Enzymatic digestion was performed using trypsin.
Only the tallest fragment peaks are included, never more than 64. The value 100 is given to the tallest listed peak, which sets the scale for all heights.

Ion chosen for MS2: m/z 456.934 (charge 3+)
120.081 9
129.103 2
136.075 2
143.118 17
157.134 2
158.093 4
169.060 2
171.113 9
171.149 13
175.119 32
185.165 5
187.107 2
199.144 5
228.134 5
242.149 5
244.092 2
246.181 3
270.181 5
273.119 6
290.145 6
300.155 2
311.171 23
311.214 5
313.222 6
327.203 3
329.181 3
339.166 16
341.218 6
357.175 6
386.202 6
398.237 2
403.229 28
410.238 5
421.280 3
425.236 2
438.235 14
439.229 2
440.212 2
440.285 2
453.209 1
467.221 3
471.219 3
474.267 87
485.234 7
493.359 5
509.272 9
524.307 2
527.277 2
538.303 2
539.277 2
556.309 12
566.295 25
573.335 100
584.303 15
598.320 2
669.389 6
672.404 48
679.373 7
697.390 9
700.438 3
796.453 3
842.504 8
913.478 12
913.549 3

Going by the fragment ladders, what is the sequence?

The precursor ion (m/z 456.934, charge 3+) has a neutral mass of 1367.780 Da.

y ladder as read from the C-terminus, with water plus a proton (19.018) as the base:
y1 175.119: +156.101 = R
y2 290.145: +115.026 = D
y3 403.229: +113.084 = L/I
y4 474.267: +71.038 = A
y5 573.335: +99.068 = V
y6 672.404: +99.069 = V
y8 842.504: +170.100 = a gap (could be A + V, or G + L/I, in either order)
y9 913.549: +71.045 = A
End of the y ladder to MH+: 455.24 = an unresolved gap

b fragments, read from the N-terminus, starting with one proton (1.007):
b 244.092: +243.085 = a gap (could be D + Q, or E + N, or G + W, in either order)
b 357.175: +113.083 = L/I
b 527.277: +170.102 = a gap (could be A + V, or G + L/I, in either order)
b 584.303: +57.026 = G
b 697.390: +113.087 = L/I
b 796.453: +99.063 = V

The complement of y 913.549 lies 99.07 from b 357.175: V

From these steps alone: [243.085 Da]LVAGLVVALDR. Leu and Ile weigh the same, so both are written L.

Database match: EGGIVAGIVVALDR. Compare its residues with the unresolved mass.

243.085 Da is EGG, whose residues add up to 243.086.
Peptide mass: 1367.777 Da (calculated).

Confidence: 0.99
Matched peaks: {"143.12": "int. GI-CO", "158.09": "y1-NH3", "169.06": "b2-H2O", "171.11": "int. GI", "171.15": "int. VV-CO", "175.12": "y1", "199.14": "int. VV", "228.13": "int. GGI", "242.15": "int. AGI", "244.09": "b3", "270.18": "int. GIV", "273.12": "y2-NH3", "290.15": "y2", "300.16": "int. ALD", "327.20": "int. GGIV", "329.18": "a4", "339.17": "b4-H2O", "341.22": "int. GIVA", "357.18": "b4", "386.20": "y3-NH3", "403.23": "y3", "438.24": "b5-H2O", "474.27": "y4", "509.27": "b6-H2O", "527.28": "b6", "556.31": "y5-NH3", "566.30": "b7-H2O", "573.34": "y5", "584.30": "b7", "669.39": "a8", "672.40": "y6", "679.37": "b8-H2O", "697.39": "b8", "796.45": "b9", "842.50": "y8", "913.55": "y9"}